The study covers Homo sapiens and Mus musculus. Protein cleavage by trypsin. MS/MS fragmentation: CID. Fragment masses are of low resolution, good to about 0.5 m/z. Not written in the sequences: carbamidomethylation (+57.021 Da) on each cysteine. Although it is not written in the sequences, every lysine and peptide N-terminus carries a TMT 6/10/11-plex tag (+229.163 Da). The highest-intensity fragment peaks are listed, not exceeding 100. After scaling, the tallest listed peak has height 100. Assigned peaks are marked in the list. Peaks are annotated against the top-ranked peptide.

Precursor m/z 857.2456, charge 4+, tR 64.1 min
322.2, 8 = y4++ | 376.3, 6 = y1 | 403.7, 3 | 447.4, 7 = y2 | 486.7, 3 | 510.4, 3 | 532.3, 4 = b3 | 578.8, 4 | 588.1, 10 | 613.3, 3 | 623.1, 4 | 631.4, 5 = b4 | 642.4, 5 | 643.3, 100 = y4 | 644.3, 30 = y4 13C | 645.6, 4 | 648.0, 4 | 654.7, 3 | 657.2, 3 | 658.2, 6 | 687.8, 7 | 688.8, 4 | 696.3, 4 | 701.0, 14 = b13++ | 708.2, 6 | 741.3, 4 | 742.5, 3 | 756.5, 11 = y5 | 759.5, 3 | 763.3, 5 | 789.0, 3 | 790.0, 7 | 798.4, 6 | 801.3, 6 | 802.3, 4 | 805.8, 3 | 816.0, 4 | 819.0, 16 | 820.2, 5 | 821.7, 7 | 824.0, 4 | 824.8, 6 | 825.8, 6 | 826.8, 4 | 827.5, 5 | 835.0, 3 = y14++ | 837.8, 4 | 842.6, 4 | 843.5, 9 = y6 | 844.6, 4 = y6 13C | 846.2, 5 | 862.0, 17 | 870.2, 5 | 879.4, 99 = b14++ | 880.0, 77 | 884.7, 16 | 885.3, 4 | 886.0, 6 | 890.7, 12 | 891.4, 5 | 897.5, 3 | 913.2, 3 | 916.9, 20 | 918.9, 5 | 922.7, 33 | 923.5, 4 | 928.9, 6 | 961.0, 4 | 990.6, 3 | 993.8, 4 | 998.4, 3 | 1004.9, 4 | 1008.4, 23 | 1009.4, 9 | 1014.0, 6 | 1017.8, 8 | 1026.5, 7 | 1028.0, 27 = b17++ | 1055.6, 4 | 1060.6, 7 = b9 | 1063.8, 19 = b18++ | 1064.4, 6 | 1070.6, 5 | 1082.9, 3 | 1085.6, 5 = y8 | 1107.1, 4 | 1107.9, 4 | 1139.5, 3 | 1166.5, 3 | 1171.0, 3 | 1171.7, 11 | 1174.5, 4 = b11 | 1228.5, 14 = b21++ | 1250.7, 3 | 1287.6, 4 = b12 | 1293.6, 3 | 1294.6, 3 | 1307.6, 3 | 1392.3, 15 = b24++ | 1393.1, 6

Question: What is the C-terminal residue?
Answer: Lysine (K).

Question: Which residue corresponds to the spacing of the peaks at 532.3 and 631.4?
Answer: They sit 99.1 apart, and that matches valine (V) (residue mass 99.1).

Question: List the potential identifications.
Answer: STNVAVDSGGGLLKPTVASQNQSLPVAK
P(correct): 99%

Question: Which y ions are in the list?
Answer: y1, y2, y4, y5, y6, y8 and y14.

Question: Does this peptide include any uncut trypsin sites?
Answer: No site was missed.

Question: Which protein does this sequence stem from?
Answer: Isoform 2 of Phosphatidylinositol-binding clathrin assembly protein (Picalm, Q7M6Y3-2, Mus musculus), residues 447 to 474.

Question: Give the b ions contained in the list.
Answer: b3, b4, b9, b11, b12, b13, b14, b17, b18, b21 and b24.